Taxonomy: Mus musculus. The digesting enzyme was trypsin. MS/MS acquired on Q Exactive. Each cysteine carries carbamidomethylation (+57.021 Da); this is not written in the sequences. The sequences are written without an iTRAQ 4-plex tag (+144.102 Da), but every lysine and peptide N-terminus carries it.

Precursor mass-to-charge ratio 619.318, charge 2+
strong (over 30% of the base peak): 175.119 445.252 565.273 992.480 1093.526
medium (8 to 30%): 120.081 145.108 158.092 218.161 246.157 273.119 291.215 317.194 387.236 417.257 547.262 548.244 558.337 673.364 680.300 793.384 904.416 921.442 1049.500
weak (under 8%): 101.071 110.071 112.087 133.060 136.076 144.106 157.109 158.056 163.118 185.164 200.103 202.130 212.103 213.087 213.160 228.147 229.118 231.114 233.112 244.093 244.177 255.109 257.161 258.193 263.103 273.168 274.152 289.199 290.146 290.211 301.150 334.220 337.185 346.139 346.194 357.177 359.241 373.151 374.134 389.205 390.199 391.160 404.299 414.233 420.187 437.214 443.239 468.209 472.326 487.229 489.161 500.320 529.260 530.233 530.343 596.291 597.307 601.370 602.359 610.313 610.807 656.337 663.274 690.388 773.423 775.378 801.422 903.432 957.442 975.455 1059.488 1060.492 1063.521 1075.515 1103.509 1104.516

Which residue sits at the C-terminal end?
R, arginine.

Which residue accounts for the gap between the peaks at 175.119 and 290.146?
Between the peaks lies a gap of 115.027, matching aspartate (D), for which the residue mass is 115.027.

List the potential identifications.
TAQLDQFDR
Conf.: near certain, 99%

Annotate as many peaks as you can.
m/z 175.12: y1
m/z 565.27: y4
m/z 992.48: y8
m/z 445.25: b3
m/z 218.16: a1
m/z 673.36: b5
m/z 246.16: b1
m/z 793.38: y6
m/z 145.11: cleaved tag
m/z 680.30: y5
m/z 921.44: y7
m/z 417.26: a3
m/z 558.34: b4
m/z 548.24: y4-17
m/z 317.19: b2
m/z 273.12: y2-17
m/z 158.09: y1-17
m/z 547.26: y4-18
m/z 120.08: immonium F
m/z 904.42: y7-17
m/z 801.42: b6
m/z 610.81: parent-17(2+)
m/z 244.09: internal DQ
m/z 290.15: y2
m/z 420.19: y3-17
m/z 437.21: y3
m/z 357.18: internal QLD
m/z 663.27: y5-17
m/z 112.09: immonium R-17
m/z 903.43: y7-18
m/z 200.10: internal AQ
m/z 530.34: a4
m/z 101.07: immonium Q
m/z 1063.52: b8
m/z 775.38: y6-18
m/z 610.31: parent-18(2+)
m/z 391.16: internal DQF
m/z 656.34: b5-17
m/z 157.11: y1-18
m/z 975.46: y8-17
m/z 263.10: internal FD
m/z 289.20: a2
m/z 229.12: internal LD
m/z 773.42: a6

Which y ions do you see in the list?
y1, y2, y3, y4, y5, y6, y7 and y8.

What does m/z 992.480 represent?
The peak at m/z 992.480 comes from y8, that is, the last 8 residues (AQLDQFDR), charge 1+.